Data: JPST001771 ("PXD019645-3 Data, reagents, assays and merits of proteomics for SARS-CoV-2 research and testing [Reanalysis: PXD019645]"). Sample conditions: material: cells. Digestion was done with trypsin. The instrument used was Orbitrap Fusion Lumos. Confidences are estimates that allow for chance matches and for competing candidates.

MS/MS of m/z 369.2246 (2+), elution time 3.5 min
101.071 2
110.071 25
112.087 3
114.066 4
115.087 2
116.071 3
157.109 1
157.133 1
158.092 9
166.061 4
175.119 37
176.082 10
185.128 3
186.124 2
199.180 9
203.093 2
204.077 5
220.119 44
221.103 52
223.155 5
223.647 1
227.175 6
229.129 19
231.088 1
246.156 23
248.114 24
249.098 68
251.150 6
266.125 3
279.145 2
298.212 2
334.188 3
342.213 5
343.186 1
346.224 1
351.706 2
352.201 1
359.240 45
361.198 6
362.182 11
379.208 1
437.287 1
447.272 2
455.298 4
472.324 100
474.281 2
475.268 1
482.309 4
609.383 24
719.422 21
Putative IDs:
- GAHLALR - 70%
- GAHLLAR - 15%
The order of two neighbouring residues is in doubt.
Precursor neutral mass: 736.435 Da
Assigned peaks for the first candidate:
a2: 101.071
immonium H: 110.071
immonium R-NH3: 112.087
y1-H2O: 157.109
int LA-CO: 157.133
y1-NH3: 158.092
y1: 175.119
int LA: 185.128
int HL-CO: 223.155
b3-H2O: 248.114
int HL: 251.150
b3: 266.125
int LAL: 298.212
y3-NH3: 342.213
y3: 359.240
b4-H2O: 361.198
b4: 379.208
y4-NH3: 455.298
y4: 472.324
y5: 609.383